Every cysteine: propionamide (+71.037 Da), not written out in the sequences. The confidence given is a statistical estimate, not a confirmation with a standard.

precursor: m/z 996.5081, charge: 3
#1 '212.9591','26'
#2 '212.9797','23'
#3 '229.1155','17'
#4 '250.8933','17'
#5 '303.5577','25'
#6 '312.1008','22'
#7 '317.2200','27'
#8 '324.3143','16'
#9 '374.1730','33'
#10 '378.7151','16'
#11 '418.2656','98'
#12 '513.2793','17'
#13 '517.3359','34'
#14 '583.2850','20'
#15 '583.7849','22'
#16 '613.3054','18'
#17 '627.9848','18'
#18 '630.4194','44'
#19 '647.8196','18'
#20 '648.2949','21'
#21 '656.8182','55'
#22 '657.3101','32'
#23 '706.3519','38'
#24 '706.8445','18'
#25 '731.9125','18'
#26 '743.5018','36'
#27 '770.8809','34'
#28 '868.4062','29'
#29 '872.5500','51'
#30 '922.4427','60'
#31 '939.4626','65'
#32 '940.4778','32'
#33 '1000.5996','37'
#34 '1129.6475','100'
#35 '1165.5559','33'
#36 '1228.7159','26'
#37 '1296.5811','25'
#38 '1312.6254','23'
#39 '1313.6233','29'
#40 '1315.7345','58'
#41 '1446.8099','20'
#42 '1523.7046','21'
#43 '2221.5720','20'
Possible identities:
  QFAAIHAEAPEFVEMSVEQEILVTGIK with an M+1 precursor - 85%
  another sequence or form - 15%
Modified residues: none
Calculated monoisotopic mass: 2985.5158 Da
Share of listed intensity explained: 73%
Source protein: ATP synthase F(1) complex catalytic subunit beta, mitochondrial (ATP5F1B, P00829)
Location: 162-188
Neutral mass: 2986.502 Da (M+1 peak)
Ions assigned:
#1 '212.9591','26' [?]
#2 '212.9797','23' [?]
#3 '229.1155','17' [?]
#4 '250.8933','17' [?]
#5 '303.5577','25' [?]
#6 '312.1008','22' [?]
#7 '317.2200','27' [y3]
#8 '324.3143','16' [?]
#9 '374.1730','33' [internal PEF]
#10 '378.7151','16' [?]
#11 '418.2656','98' [y4]
#12 '513.2793','17' [b5-H2O]
#13 '517.3359','34' [y5]
#14 '583.2850','20' [b11++]
#15 '583.7849','22' [b11++ isotope]
#16 '613.3054','18' [?]
#17 '627.9848','18' [?]
#18 '630.4194','44' [y6]
#19 '647.8196','18' [b12-H2O++]
#20 '648.2949','21' [b12-NH3++]
#21 '656.8182','55' [b12++]
#22 '657.3101','32' [?]
#23 '706.3519','38' [b13++]
#24 '706.8445','18' [?]
#25 '731.9125','18' [?]
#26 '743.5018','36' [y7]
#27 '770.8809','34' [b14++]
#28 '868.4062','29' [?]
#29 '872.5500','51' [y8]
#30 '922.4427','60' [b9-NH3]
#31 '939.4626','65' [b9]
#32 '940.4778','32' [?]
#33 '1000.5996','37' [y9]
#34 '1129.6475','100' [y10]
#35 '1165.5559','33' [b11]
#36 '1228.7159','26' [y11]
#37 '1296.5811','25' [?]
#38 '1312.6254','23' [b12]
#39 '1313.6233','29' [b12 isotope]
#40 '1315.7345','58' [y12]
#41 '1446.8099','20' [y13]
#42 '1523.7046','21' [b14-NH3]
#43 '2221.5720','20' [?]

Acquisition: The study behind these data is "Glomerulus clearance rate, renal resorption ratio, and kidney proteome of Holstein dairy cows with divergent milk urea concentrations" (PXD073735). Sample: Bos taurus. The sample: strain: German Holstein; material: kidney cortex and medulla; medium: total mixed ration, 15% crude protein. The proteins were cleaved with trypsin. Instrument: Q Exactive HF.